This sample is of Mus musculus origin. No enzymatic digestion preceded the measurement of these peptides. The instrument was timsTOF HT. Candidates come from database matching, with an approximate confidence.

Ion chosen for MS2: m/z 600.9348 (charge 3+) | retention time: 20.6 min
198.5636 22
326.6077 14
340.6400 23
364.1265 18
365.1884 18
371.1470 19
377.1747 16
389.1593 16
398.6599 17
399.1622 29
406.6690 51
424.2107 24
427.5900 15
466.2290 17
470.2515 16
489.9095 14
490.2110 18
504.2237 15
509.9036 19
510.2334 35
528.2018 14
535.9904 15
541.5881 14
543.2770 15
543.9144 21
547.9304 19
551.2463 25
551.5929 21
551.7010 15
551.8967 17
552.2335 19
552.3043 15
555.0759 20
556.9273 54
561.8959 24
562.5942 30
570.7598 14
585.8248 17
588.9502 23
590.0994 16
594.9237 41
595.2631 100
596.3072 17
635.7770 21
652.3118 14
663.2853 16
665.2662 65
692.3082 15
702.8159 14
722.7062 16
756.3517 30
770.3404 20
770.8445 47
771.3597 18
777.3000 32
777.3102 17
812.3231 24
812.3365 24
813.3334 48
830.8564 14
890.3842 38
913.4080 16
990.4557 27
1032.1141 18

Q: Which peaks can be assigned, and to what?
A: 399.1622 y3 +HQD, 528.2018 y4 +E, 665.2662 y5 +H, 812.3365 y6 +F, 406.6690 y6++, 635.7770 y10++, 509.9036 y12+++ +KE, 562.5942 y14+++ +GT, 777.3102 b7, 389.1593 b7++, 890.3842 b8 +I, 770.3404 b13++, 504.2237 y8-NH3++, 594.9237 parent-H2O+++, 595.2631 parent-NH3+++, 510.2334 y12+++ 13C

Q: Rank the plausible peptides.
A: DGTKEMDIVFHEHQD 0.99